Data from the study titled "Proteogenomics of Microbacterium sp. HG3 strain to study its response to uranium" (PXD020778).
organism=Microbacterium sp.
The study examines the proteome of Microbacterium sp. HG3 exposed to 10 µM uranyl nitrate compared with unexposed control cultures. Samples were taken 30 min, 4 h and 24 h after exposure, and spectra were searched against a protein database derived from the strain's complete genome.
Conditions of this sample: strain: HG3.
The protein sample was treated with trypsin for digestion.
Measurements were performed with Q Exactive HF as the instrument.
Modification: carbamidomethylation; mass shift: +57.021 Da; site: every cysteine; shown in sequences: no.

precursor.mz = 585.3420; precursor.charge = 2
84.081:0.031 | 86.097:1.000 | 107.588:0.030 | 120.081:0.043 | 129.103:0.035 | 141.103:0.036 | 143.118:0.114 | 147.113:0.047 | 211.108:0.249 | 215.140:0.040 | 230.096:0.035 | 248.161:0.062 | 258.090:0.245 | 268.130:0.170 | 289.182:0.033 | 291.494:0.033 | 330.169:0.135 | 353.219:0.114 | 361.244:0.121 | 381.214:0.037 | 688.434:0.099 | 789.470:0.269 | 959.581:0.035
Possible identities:
* IN(-nh3)GITDLVLTK - 75%
Marked peaks:
  147.11 y1
  248.16 y2
  361.24 y3
  789.47 y7
  959.58 y9
  211.11 b2
  268.13 b3
  381.21 b4
  129.10 y1-H2O
  353.22 a4
  215.14 internal IT
  330.17 internal ITD
  84.08 imm K-NH3
  86.10 imm L/I